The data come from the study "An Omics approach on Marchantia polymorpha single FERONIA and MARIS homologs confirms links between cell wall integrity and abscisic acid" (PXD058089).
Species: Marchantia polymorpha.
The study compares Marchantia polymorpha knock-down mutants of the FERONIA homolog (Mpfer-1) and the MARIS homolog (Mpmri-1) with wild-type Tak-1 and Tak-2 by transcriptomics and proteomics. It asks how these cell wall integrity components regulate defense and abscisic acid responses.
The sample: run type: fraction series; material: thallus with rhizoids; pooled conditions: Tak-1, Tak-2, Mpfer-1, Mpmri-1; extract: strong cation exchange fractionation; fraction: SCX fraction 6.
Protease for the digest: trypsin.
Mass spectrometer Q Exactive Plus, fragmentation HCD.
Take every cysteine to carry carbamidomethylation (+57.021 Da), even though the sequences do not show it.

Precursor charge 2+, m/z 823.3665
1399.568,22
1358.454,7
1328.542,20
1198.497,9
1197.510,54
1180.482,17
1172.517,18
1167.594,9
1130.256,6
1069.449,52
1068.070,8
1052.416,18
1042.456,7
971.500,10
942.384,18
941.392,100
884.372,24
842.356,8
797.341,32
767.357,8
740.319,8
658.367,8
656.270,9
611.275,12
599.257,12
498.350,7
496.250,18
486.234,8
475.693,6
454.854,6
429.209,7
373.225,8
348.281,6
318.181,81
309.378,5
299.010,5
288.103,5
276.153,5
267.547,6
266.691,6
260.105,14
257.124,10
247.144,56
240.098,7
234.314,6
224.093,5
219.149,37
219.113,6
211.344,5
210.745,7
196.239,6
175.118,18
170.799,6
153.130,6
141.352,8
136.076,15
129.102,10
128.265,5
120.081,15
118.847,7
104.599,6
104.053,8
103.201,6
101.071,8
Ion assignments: {"175.118": "y1 +R", "496.250": "y4 +SYA", "611.275": "y5 +D", "740.319": "y6 +E", "797.341": "y7 +G", "884.372": "y8 +S", "941.392": "y9 +G", "1069.449": "y10 +Q", "1197.510": "y11 +Q", "599.257": "y11 2+", "1328.542": "y12 +M", "247.144": "b2 +VF", "318.181": "b3 +A", "1052.416": "y10-NH3", "1180.482": "y11-NH3", "656.270": "y12-NH3 2+", "219.149": "a2", "219.113": "int. FA", "257.124": "int. QQ", "260.105": "int. MQ", "101.071": "Q immonium", "104.053": "M immonium", "120.081": "F immonium", "136.076": "Y immonium"}
Candidate: VFAMQQGSGEDSYAR
Match confidence: firm, 99%
Mods: none
Elemental formula: C69H104N20O25S
Calculated monoisotopic mass: 1644.7202 Da
Mass error: -1.1 ppm
Explained intensity: 68%
Backbone bonds with an ion: 11 of 14
Protein match: Uncharacterized protein (Mp_4g06660, A0AAF6B742)
Protein positions: 16-30
Measured neutral mass: 1644.718 Da
Stretches of unproven order: V1-F2, S12-A14